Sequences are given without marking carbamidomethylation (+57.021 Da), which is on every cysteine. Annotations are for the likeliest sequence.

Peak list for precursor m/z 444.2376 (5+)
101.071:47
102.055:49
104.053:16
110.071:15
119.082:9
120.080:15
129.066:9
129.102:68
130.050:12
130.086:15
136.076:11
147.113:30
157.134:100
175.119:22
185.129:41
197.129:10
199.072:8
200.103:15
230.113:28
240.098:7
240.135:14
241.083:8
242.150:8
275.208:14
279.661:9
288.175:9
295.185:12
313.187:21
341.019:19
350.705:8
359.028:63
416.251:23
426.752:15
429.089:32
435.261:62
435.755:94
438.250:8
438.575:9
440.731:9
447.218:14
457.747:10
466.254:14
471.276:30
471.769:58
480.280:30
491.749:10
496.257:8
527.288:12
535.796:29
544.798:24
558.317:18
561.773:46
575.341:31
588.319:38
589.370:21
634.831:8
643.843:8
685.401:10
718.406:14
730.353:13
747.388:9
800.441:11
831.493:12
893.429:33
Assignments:
147.113 → y1 +K
275.208 → y2 +K
589.370 → y5 +GKE
295.185 → y5++
197.129 → y5+++
718.406 → y6 +E
831.493 → y7 +L
416.251 → y7++
480.280 → y8++ +Q
544.798 → y9++ +E
588.319 → y10++ +S
185.129 → b2 +AL
313.187 → b3 +Q
685.401 → b6 +KIM
800.441 → b7 +D
457.747 → b8++ +N
129.102 → y1-H2O
130.086 → y1-NH3
350.705 → y6-H2O++
471.276 → y8-H2O++
471.769 → y8-NH3++
535.796 → y9-H2O++
643.843 → y11-NH3++
157.134 → a2
101.071 → imm. Q
102.055 → imm. E
104.053 → imm. M
Rank 1: ALQKIMDNQSEQLEGKEKK
Chance of being right: 99%
Chemical formula: C93H161N27O33S
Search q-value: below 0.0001
Measured neutral mass: 2216.152 Da

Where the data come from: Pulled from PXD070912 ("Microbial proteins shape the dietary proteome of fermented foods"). Metaproteomic survey of 17 fermented foods, each analysed in triplicate, to measure how much microbial protein contributes to the food proteome. This subset holds three tempeh runs. Protease used: trypsin. Precursors were fragmented using HCD; instrument: Orbitrap Exploris 480.